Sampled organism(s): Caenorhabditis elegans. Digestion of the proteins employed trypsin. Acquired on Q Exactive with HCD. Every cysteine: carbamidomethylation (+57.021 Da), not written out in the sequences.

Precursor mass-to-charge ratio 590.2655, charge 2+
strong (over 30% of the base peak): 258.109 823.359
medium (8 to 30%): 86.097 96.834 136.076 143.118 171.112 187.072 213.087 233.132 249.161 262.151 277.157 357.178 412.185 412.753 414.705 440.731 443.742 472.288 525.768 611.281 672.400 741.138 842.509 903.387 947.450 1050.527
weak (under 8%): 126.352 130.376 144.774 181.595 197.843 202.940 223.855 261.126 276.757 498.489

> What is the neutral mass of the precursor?
Multiplying (m/z − 1.00728) by 2 gives a neutral mass of 1178.516 Da.

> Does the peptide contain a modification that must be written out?
No, none.

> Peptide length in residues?
11 residues in total.

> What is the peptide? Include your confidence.
* DAAVPDSFDSR	strong

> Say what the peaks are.
143.118: int AV-CO, 171.112: int AV, 187.072: b2, 213.087: int PD, 258.109: b3, 262.151: y2, 357.178: b4, 412.185: y7^2, 611.281: y5, 823.359: y7

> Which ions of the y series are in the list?
y2, y5 and y7.